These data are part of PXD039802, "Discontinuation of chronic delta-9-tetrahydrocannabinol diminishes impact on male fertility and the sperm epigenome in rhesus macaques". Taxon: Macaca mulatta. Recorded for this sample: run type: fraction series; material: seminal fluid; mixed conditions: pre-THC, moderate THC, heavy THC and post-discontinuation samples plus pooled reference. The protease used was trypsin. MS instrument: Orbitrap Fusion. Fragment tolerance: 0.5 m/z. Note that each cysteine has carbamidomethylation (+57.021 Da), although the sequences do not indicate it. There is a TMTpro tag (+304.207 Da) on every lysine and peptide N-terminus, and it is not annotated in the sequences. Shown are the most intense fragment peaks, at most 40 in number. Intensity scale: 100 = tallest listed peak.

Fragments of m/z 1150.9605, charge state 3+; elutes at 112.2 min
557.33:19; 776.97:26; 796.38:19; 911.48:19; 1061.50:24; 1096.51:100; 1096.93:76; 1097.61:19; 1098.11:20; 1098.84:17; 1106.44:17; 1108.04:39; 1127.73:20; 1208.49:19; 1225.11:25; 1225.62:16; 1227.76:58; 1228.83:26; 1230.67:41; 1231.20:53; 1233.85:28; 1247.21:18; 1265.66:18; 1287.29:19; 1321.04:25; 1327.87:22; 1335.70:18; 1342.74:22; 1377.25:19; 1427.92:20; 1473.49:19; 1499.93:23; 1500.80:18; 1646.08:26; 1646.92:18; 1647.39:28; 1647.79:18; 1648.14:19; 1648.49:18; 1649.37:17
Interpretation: FCALNWEEQSAVVLATVDNDKK isolated at M+1 (confidence 0.60); FCALNWEEQSAVVLATVDN[Deamidated]DKK (confidence 0.15)
Observed mass: 3449.860 Da (M+1 peak)
What each peak is (top candidate): 1096.51 = b6 | 1227.76 = y5 | 1228.83 = y5 isotope | 1499.93 = y21^2+ | 1327.87 = y18^2+ | 1427.92 = y7 | 1208.49 = b7-NH3 | 796.38 = b4 | 1225.62 = b7